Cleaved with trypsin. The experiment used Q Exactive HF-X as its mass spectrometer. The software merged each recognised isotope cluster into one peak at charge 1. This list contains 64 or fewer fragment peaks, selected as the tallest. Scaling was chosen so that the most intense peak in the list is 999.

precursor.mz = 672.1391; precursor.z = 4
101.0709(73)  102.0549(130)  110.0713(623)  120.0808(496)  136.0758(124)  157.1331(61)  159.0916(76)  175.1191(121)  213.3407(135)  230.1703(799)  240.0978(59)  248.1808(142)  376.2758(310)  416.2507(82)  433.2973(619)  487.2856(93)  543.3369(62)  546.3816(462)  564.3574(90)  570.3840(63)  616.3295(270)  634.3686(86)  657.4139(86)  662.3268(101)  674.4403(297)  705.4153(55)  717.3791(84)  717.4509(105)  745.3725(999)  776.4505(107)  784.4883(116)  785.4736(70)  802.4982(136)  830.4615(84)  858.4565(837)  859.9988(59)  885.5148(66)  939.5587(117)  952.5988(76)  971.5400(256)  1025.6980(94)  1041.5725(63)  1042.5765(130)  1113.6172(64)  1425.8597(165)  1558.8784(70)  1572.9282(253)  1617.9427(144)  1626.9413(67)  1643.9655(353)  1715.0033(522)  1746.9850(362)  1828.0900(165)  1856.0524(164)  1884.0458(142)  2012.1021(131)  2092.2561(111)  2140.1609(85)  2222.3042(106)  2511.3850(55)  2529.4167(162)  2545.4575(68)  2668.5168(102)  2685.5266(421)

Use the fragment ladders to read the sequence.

Precursor (4+) at m/z 672.1391: neutral mass 2684.527 Da.

y ladder (C-terminus first), start = water + proton (19.018):
y1 376.2758: +357.2580 = K(+229.16)
y2 433.2973: +57.0215 = G
y3 546.3816: +113.0843 = L/I
y4 674.4403: +128.0587 = Q
y5 802.4982: +128.0579 = Q
y6 939.5587: +137.0605 = H
y8 1425.8597: +486.3010 = a gap, perhaps E + K(+229.16)
y9 1572.9282: +147.0685 = F
y10 1643.9655: +71.0373 = A
y11 1715.0033: +71.0378 = A
y12 1828.0900: +113.0867 = L/I
What is left from the last y ion to MH+: 857.44 = an unread stretch

b ladder, read from the N-terminal end, beginning with a proton (1.007):
b1 416.2507: +415.2434 = W with the terminal +229.16
b2 487.2856: +71.0349 = A
b3 616.3295: +129.0439 = E
b4 745.3725: +129.0430 = E
b5 858.4565: +113.0840 = L/I
b6 971.5400: +113.0835 = L/I
b7 1042.5765: +71.0365 = A
b8 1113.6172: +71.0407 = A
b10 1617.9427: +504.3255 = a gap, perhaps F + K(+229.16)
b11 1746.9850: +129.0423 = E
b12 1884.0458: +137.0608 = H
b13 2012.1021: +128.0563 = Q
b14 2140.1609: +128.0588 = Q
Last b ion to whole peptide (MH+, less water): 527.36 = an unread stretch

Between the cleavages of b 1617.9427 and y 1425.8597, by the precursor mass: 357.26 = K(+229.16)

[+229.1629]-WAEELIAAFK[+229.1629]EHQQLGK[+229.1629] matches; calculated mass 2684.526 Da. Note that the steps do not separate L from I.

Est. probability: 0.99
Peak annotations: 376.2758 = y1; 433.2973 = y2; 546.3816 = y3; 674.4403 = y4; 802.4982 = y5; 939.5587 = y6; 1425.8597 = y8; 1572.9282 = y9; 1643.9655 = y10; 1715.0033 = y11; 1828.0900 = y12; 416.2507 = b1; 487.2856 = b2; 616.3295 = b3; 745.3725 = b4; 858.4565 = b5; 971.5400 = b6; 1042.5765 = b7; 1113.6172 = b8; 1617.9427 = b10; 1746.9850 = b11; 1884.0458 = b12; 2012.1021 = b13; 2140.1609 = b14; 657.4139 = y4-NH3; 785.4736 = y5-NH3; 1626.9413 = y10-NH3; 717.3791 = a4; 830.4615 = a5; 1856.0524 = a12; 2685.5266 = prec; 705.4153 = internal-AFK[+229.1629]E; 101.0709 = Imm-Q; 102.0549 = Imm-E; 110.0713 = Imm-H; 120.0808 = Imm-F; 159.0916 = Imm-W; 230.1703 = cleaved tag